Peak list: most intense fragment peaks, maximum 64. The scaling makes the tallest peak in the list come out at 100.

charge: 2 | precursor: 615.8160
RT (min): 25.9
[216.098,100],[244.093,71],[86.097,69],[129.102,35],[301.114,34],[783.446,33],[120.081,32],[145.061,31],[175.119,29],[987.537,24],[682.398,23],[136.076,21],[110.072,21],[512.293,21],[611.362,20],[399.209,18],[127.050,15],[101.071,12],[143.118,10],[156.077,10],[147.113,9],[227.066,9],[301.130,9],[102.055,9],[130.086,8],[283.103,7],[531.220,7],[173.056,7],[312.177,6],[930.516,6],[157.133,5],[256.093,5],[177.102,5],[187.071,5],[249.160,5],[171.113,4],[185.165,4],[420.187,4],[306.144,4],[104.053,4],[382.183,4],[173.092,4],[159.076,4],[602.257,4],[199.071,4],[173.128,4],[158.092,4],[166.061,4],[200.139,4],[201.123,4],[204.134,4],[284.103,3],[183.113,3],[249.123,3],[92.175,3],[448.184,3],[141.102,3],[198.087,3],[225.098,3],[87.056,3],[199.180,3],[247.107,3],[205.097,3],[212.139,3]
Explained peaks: 86.097 [imm L/I], 110.072 [imm H], 120.081 [imm F], 143.118 [AV-CO internal], 145.061 [a1], 158.092 [y1-NH3], 171.113 [AV internal], 173.056 [b1], 173.092 [TA internal], 173.128 [IS-CO internal], 175.119 [y1], 177.102 [GF-CO internal], 183.113 [IS-H2O internal], 201.123 [IS internal], 205.097 [GF internal], 216.098 [a2], 225.098 [SH internal], 244.093 [b2], 249.123 [FT internal], 283.103 [b3-H2O], 301.114 [b3], 306.144 [GFT internal], 312.177 [y2], 382.183 [y3-NH3], 399.209 [y3], 420.187 [a4], 448.184 [b4], 512.293 [y4], 531.220 [b5-H2O], 602.257 [b6-H2O], 611.362 [y5], 682.398 [y6], 783.446 [y7], 930.516 [y8], 987.537 [y9]
Peptide: [Carbamidomethyl]-DAGFTAVISHR (high); D[Carbamidomethyl]AGFTAVISHR (very low)
PTMs: carbamidomethylation on the N-terminus; Molecular formula: C53H83N17O17; Calculated monoisotopic mass: 1229.6153 Da; Precursor error: +1.8 ppm; Share of listed intensity explained: 75%; Bond coverage: 10 of 10; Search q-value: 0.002; Source protein: Enolase (eno, B6EKL8); Protein positions: 362-372; Taxon: Aliivibrio salmonicida; Observed mass: 1229.617 Da

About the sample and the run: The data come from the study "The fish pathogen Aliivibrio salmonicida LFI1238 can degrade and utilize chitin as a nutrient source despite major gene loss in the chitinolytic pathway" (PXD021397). The biological source of the sample is Aliivibrio salmonicida LFI1238. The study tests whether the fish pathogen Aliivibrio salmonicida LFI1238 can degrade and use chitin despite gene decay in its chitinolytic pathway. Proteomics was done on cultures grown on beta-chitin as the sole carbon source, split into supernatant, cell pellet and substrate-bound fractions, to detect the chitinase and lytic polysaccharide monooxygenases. The sample: strain: LFI1238; medium: minimal medium with 1% beta-chitin as sole carbon source; time: mid-exponential phase. Digestion: trypsin. Acquired on Q Exactive with HCD.